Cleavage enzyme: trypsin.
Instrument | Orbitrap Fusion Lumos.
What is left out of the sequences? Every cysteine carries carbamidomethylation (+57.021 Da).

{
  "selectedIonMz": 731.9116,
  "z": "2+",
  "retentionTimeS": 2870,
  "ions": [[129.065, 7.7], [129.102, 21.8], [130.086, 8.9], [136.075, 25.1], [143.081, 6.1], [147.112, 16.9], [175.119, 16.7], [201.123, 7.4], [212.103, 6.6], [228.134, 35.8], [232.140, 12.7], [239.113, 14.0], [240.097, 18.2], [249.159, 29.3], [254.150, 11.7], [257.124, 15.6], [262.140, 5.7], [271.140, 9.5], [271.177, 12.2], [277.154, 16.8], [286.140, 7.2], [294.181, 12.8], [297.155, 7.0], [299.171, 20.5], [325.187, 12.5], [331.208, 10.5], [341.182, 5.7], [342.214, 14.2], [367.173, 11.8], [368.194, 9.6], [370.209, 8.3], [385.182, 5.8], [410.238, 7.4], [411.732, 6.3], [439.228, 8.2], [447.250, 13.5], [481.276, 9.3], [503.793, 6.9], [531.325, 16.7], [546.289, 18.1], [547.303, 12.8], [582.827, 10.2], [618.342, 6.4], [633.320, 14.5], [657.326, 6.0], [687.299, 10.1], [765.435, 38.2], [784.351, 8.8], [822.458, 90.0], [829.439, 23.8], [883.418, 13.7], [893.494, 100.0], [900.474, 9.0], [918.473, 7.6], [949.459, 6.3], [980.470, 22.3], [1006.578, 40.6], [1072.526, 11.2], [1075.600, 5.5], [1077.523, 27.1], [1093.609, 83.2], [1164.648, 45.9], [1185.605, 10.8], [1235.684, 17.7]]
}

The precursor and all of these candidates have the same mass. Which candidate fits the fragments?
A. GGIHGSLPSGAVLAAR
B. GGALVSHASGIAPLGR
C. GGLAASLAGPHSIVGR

Best fit: C
Totals of matched b and y ions: 4 for A, 5 for B and 20 for C.

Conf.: almost certain
Assignments:
893.494: y9
822.458: y8
1093.609: y11
1164.648: y12
1006.578: y10
765.435: y7
228.134: b3
299.171: b4
1235.684: y13
175.119: y1
531.325: y5
342.214: a5
447.250: y9++
547.303: y11++
232.140: y2
271.177: a4
331.208: y3
582.827: y12++
370.209: b5
439.228: b6-H2O
129.065: AG internal
201.123: SL internal
503.793: y10++
618.342: y13++
411.732: y8++
143.081: AA internal
1075.600: y11-H2O
Further peaks fit a co-eluting peptide: QQQPPPETFDFK/2 at m/z 731.36, with y1 147.112, b2 257.124, y2 294.181, b3 385.182, y5 657.326, y7 883.418, y8 980.470, y9 1077.523